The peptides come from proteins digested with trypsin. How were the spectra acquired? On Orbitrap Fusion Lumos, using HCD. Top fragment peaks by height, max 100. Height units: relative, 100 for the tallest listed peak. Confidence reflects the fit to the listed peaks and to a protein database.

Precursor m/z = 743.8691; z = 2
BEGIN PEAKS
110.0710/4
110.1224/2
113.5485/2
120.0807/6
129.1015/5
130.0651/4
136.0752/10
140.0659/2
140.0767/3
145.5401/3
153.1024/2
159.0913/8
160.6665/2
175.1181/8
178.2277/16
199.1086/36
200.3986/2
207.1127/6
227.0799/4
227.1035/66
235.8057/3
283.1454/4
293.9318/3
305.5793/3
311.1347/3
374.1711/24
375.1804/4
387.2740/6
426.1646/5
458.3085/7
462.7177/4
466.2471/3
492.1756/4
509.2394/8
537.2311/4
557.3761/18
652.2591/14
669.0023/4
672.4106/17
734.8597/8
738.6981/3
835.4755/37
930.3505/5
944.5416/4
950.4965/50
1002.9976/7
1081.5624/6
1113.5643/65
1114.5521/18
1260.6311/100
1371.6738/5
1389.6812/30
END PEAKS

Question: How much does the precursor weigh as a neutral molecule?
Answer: 1485.724 Da = 2 × (m/z − 1.00728).

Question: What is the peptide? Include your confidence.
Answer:
  PEFYDYDVALVR, secure

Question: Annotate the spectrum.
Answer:
- y1, 175.1181
- y3, 387.2740
- y4, 458.3085
- y5, 557.3761
- y6, 672.4106
- y7, 835.4755
- y8, 950.4965
- y9, 1113.5643
- y10, 1260.6311
- y11, 1389.6812
- b2, 227.1035
- b3, 374.1711
- b4, 537.2311
- b5, 652.2591
- b7, 930.3505
- y11-H2O, 1371.6738
- a2, 199.1086
- a4, 509.2394
- parent-H2O^2, 734.8597
- int. FYD, 426.1646
- imm. F, 120.0807
- imm. Y, 136.0752